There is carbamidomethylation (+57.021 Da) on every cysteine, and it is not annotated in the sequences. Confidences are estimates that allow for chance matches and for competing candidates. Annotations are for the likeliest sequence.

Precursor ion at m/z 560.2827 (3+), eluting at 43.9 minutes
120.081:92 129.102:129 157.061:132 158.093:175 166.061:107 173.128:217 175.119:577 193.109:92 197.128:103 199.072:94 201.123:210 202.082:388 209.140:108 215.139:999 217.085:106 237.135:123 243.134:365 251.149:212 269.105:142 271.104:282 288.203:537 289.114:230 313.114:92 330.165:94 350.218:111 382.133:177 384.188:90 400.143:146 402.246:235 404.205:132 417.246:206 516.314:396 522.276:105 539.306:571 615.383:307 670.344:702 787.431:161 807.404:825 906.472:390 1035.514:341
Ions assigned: 175.119 = y1+ +R, 288.203 = y2+ +L, 402.246 = y3+ +N, 539.306 = y4+ +H, 670.344 = y5+ +M, 807.404 = y6+ +H, 404.205 = y6++, 906.472 = y7+ +V, 1035.514 = y8+ +E, 243.134 = b2+ +IE, 330.165 = b3+ +S, 158.093 = y1-NH3+, 522.276 = y4-NH3+, 215.139 = a2+, 173.128 = internal SL-CO, 201.123 = internal SL, 202.082 = internal SN, 209.140 = internal VH-CO, 237.135 = internal VH, 269.105 = internal HM, 271.104 = internal SNS-H2O, 289.114 = internal SNS
ID: IESNSLEVHMHNLR
P(correct): 99%
PTMs: none | Formula: C70H115N23O23S | Theoretical neutral mass: 1677.8257 Da | Bond coverage: 10 of 13 | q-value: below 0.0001 | Observed mass: 1677.826 Da
Further peaks fit a co-eluting peptide: LHVHDENNECGM(+15.99)GDVVEIR (4+), giving 251.149 = b2+, 350.218 = b3+, 417.246 = y3+, 516.314 = y4+, 615.383 = y5+, 787.431 = y7+

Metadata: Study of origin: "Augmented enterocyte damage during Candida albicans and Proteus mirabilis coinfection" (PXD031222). The study's record names Candida albicans and Proteus mirabilis HI4320. Conditions of this sample: strain: HI4320; medium: KBM cell culture medium; treatment: none (unconditioned medium); time: 5 h. Proteolytic enzyme: trypsin. Tandem mass spectra were obtained on Q Exactive HF.